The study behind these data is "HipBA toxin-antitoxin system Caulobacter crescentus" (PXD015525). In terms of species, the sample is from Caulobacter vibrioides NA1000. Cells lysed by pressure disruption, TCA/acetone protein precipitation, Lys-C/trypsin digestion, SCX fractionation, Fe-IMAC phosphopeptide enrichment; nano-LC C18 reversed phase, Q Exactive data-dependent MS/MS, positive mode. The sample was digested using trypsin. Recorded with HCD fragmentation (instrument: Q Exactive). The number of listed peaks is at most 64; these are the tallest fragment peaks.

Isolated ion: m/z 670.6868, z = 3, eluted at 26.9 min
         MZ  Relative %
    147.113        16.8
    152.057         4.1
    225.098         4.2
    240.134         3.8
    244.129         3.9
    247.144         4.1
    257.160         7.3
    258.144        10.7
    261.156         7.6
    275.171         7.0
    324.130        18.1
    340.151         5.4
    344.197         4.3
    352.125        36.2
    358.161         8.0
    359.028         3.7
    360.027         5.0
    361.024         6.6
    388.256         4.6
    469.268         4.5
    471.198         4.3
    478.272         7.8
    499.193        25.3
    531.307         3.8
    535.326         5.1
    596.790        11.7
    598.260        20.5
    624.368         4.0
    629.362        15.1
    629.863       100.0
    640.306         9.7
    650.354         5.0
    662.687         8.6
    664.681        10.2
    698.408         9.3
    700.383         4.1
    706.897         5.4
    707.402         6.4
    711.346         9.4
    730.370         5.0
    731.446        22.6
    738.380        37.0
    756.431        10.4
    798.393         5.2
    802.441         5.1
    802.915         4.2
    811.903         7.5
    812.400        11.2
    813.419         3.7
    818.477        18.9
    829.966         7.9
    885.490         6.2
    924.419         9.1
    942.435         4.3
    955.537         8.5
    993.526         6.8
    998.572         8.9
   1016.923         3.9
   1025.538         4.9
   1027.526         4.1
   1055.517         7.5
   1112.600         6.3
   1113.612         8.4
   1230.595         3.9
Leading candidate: [+27.9949]-EGHFVLSSGLHSPVFLQK - fairly confident
Chemical formula: C93H140N24O26
Calculated monoisotopic mass: 2009.0371 Da
Precursor error: +0.8 ppm
Share of listed intensity explained: 54%
Bond coverage: 12 of 17
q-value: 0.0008
From protein: Orotate phosphoribosyltransferase (pyrE, B8H621)
Residues: 18-35
Taxon: Caulobacter vibrioides
Assignments: 147.113: y1+; 225.098: internal HS; 247.144: internal FV; 257.160: y2-H2O+; 258.144: y2-NH3+; 275.171: y2+; 324.130: a3+; 344.197: internal PVF; 352.125: b3+; 388.256: y3+; 469.268: y8-H2O++; 471.198: a4+; 478.272: y8++; 499.193: b4+; 535.326: y4+; 596.790: b11++; 598.260: b5+; 640.306: b12++; 650.354: y12++; 664.681: prec-H2O+++; 706.897: y13++; 707.402: y13++ isotope; 711.346: b6+; 731.446: y6+; 756.431: y14++; 811.903: b15++; 812.400: b15++ isotope; 818.477: y7+; 829.966: y15++; 924.419: b9-H2O+; 942.435: b9+; 955.537: y8+; 1027.526: a10+; 1055.517: b10+